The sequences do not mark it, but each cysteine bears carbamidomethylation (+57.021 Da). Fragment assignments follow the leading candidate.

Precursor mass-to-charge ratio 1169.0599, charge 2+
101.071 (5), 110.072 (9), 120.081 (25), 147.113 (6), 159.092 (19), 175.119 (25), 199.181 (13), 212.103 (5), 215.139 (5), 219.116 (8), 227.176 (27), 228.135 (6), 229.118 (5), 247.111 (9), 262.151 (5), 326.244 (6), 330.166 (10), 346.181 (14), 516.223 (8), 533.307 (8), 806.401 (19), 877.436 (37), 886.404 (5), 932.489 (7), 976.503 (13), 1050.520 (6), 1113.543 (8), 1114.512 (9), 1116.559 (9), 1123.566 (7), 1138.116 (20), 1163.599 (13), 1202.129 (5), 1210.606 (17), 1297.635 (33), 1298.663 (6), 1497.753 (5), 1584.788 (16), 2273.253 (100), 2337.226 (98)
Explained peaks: 877.436 (y9), 1297.635 (y13), 120.081 (Imm-F), 175.119 (y1), 806.401 (y8), 1210.606 (y12), 1584.788 (y16), 976.503 (y10), 330.166 (b3), 533.307 (y5), 1123.566 (y11), 215.139 (b2), 1497.753 (y15)
Rank 1: TLDFFESSLSSFVASGEGSTLR (fairly high)
Modified residues: none
Calculated monoisotopic mass: 2336.1172 Da
Precursor error: -5.1 ppm
Backbone bonds with an ion: 12 of 21
Neutral mass: 2336.105 Da
Stretches of unproven order: T1-L2, F4-E6, S8-L9, S15-E17, G18-L21

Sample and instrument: Taxonomy: Trypanosoma brucei. Proteolysis was carried out with trypsin. Instrument of acquisition: Q Exactive. Charge deconvolution was applied to those fragments whose charge was readable.